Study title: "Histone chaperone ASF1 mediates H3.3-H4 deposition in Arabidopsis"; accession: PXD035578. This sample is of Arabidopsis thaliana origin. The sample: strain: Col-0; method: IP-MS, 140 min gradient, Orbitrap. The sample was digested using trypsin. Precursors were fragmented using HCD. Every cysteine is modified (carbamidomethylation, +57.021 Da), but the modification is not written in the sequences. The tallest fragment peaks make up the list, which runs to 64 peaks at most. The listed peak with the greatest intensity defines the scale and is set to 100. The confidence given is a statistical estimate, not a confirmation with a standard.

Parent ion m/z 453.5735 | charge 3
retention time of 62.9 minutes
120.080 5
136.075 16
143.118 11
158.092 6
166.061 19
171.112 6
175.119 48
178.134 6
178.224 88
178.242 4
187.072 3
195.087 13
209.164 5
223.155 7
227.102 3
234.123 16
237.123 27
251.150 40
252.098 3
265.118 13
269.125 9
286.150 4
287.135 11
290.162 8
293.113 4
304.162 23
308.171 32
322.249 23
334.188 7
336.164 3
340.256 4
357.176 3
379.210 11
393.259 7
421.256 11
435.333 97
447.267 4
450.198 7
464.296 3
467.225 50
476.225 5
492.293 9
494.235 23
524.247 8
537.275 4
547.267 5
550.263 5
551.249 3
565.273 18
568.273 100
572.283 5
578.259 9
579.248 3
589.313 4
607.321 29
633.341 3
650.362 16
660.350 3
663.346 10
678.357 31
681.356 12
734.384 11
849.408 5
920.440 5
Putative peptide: IHGLADALTYER
How sure: 99%
Lower-ranked matches: nothing close
PTMs: none | Monoisotopic mass: 1357.6990 Da | Matched intensity: 62% | Cleavages seen: 10 of 11 | Observed mass: 1357.699 Da
Fragment matches:
120.080 5 = n/a
136.075 16 = Y immonium
143.118 11 = internal-GL-CO
158.092 6 = y1-NH3
166.061 19 = n/a
171.112 6 = internal-GL
175.119 48 = y1
178.134 6 = n/a
178.224 88 = n/a
178.242 4 = n/a
187.072 3 = internal-AD
195.087 13 = internal-HG
209.164 5 = n/a
223.155 7 = a2
227.102 3 = n/a
234.123 16 = n/a
237.123 27 = internal-TY-CO
251.150 40 = b2
252.098 3 = n/a
265.118 13 = internal-TY
269.125 9 = n/a
286.150 4 = y2-H2O
287.135 11 = y2-NH3
290.162 8 = b3-H2O
293.113 4 = internal-YE
304.162 23 = y2
308.171 32 = b3
322.249 23 = n/a
334.188 7 = n/a
336.164 3 = n/a
340.256 4 = n/a
357.176 3 = internal-GLAD
379.210 11 = internal-HGLA
393.259 7 = a4
421.256 11 = b4
435.333 97 = n/a
447.267 4 = n/a
450.198 7 = y3-NH3
464.296 3 = a5
467.225 50 = y3
476.225 5 = n/a
492.293 9 = b5
494.235 23 = n/a
524.247 8 = n/a
537.275 4 = n/a
547.267 5 = n/a
550.263 5 = y4-H2O
551.249 3 = y4-NH3
565.273 18 = n/a
568.273 100 = y4
572.283 5 = n/a
578.259 9 = n/a
579.248 3 = n/a
589.313 4 = b6-H2O
607.321 29 = b6
633.341 3 = n/a
650.362 16 = a7
660.350 3 = b7-H2O
663.346 10 = y5-H2O
678.357 31 = b7
681.356 12 = y5
734.384 11 = y6-H2O
849.408 5 = y7-H2O
920.440 5 = y8-H2O